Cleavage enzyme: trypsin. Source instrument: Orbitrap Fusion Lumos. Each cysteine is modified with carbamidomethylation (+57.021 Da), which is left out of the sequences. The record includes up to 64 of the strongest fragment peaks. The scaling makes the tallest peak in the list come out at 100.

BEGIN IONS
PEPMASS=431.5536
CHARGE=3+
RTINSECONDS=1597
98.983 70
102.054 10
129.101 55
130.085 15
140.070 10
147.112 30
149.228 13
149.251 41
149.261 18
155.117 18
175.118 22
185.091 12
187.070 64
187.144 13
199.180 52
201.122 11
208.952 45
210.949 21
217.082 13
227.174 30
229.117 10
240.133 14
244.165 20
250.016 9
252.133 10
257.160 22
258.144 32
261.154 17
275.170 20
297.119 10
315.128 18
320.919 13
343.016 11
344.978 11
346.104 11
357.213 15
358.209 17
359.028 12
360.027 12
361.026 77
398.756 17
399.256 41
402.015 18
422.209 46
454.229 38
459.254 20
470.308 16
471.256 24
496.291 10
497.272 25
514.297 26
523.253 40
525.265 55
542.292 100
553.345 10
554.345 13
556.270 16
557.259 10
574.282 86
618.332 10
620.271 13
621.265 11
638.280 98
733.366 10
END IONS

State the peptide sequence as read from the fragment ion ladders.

The precursor has m/z 431.5536 and charge 3+, which gives a neutral mass of 1291.639 Da.

y series, C-terminal residue first, counted from water plus a proton (19.018):
y1 147.112: +128.094 = K
y2 275.170: +128.058 = Q
y3 422.209: +147.039 = M(+15.99)
y4 523.253: +101.044 = T
y5 638.280: +115.027 = D
Gap from the last y ion to MH+: 654.37 = residues not identified by this step

Reading the b ions from the N-terminus, with a proton (1.007) as the start:
b(n) 357.213: +356.206 = residues not identified by this step
b(n) 471.256: +114.043 = N
b(n) 542.292: +71.036 = A

Joining the ladders at b 542.292 and y 638.280: 113.08 = L/I

Sequence with mass gaps: <gap 356.206>NALDTM(+15.99)QK. Leu and Ile weigh the same, so both are written L.

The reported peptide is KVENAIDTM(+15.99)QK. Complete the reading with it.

356.206 Da is KVE, whose residues add up to 356.206.
Its calculated mass is 1291.644 Da, and the precursor gives 1291.639.

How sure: firm
Peak labels: Imm-E at 102.054; y1-H2O at 129.101; y1-NH3 at 130.085; y1 at 147.112; y2-H2O at 257.160; y2-NH3 at 258.144; y2 at 275.170; internal ENA-H2O at 297.119; internal ENA at 315.128; b3 at 357.213; y3-CH4SO at 358.209; y3 at 422.209; b4-NH3 at 454.229; y4-CH4SO at 459.254; b4 at 471.256; a5 at 514.297; y4 at 523.253; b5-NH3 at 525.265; b5 at 542.292; y5-CH4SO at 574.282; y5-H2O at 620.271; y5 at 638.280